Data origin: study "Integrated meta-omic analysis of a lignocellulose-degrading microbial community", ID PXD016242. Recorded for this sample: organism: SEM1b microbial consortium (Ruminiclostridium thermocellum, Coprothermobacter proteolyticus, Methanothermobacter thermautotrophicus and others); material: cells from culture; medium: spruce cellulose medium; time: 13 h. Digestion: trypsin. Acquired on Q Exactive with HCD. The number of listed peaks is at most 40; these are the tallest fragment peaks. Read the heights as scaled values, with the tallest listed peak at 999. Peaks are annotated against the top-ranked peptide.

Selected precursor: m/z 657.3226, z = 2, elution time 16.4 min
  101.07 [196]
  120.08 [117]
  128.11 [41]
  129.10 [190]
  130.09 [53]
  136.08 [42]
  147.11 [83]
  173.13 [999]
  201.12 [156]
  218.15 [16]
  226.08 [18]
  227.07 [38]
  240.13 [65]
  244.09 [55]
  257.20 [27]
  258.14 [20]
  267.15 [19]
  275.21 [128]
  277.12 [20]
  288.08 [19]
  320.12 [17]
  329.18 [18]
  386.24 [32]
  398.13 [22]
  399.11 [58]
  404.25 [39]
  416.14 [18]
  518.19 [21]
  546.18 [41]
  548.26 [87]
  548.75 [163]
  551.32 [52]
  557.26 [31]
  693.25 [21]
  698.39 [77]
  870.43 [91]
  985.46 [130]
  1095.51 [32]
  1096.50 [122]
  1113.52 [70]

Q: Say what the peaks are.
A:
147.11,y1 +K
275.21,y2 +K
404.25,y3 +E
551.32,y4 +F
698.39,y5 +F
870.43,y7 +GD
985.46,y8 +D
1113.52,y9 +Q
557.26,y9²⁺
201.12,b2 +SI
329.18,b3 +Q
129.10,y1-H2O
130.09,y1-NH3
257.20,y2-H2O
386.24,y3-H2O
1095.51,y9-H2O
1096.50,y9-NH3
548.26,y9-H2O²⁺
548.75,y9-NH3²⁺
173.13,a2
240.13,internal-EK-H2O
244.09,internal-QD
258.14,internal-EK
277.12,internal-FE
288.08,internal-DGD
320.12,internal-GDF
416.14,internal-QDGD
101.07,immonium Q
120.08,immonium F

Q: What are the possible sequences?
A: SIQDGDFFEKK, probability 99%

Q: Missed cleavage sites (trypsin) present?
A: Yes, 1: after K10.

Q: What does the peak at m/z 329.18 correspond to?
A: That peak, m/z 329.18, is b3: the first 3 residues (SIQ), charge 1+.

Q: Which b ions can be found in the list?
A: b2 and b3.

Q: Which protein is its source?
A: 2,3-bisphosphoglycerate-independent phosphoglycerate mutase (gpmI, A3DBQ2, Acetivibrio thermocellus), residues 85 to 95.